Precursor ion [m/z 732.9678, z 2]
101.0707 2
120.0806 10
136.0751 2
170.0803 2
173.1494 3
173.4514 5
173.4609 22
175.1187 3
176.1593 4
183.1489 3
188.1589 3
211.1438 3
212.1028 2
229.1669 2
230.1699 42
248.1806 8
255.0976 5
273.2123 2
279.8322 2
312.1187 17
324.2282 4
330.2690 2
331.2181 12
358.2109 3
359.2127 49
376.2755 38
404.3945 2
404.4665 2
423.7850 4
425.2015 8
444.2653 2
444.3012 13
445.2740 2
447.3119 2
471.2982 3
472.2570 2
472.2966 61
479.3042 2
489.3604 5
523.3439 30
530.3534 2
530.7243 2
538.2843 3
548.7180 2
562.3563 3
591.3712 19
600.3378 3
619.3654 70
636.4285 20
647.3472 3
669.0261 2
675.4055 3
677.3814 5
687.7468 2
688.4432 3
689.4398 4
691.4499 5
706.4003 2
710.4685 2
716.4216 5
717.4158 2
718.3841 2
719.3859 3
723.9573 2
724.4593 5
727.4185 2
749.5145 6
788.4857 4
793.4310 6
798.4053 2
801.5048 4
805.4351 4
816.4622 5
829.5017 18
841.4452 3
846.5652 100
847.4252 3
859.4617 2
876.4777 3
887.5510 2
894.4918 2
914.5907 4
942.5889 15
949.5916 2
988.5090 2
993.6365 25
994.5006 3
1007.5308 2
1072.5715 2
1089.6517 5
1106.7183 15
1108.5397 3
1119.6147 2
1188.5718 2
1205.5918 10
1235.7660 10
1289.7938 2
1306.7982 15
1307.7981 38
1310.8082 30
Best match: [+229.1629]-ELFPLLFK[+229.1629]
Assignment confidence: almost certain, 99%
Molecular formula: C68[13C]8H119N11[15N]2O15
Matched intensity: 64%
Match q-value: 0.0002
Protein match: Leucine-rich repeat-containing protein 14 (LRRC14, Q15048)
Protein's organism: Homo sapiens
Order not fixed by the main ion series: none
Matched peaks:
mz,ion
846.57,y5
619.37,b3
472.30,b2
359.21,b1
230.17,intact tag
376.28,y1
523.34,y2
993.64,y6
636.43,y3
591.37,a3
829.50,b5
942.59,b6
1106.72,y7
444.30,a2
331.22,a1
120.08,imm F
749.51,y4
1089.65,b7
716.42,b4
914.59,a6
324.23,int. PLL
423.79,y5 2+
801.50,a5
471.30,int. LFPL
183.15,int. PL-CO
211.14,int. PL
358.21,int. LFP
723.96,parent-H2O 2+

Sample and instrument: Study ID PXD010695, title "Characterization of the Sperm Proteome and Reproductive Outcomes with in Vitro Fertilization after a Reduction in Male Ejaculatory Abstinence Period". The sample comes from Homo sapiens. Digested with trypsin. Instrument: Orbitrap Fusion, HCD.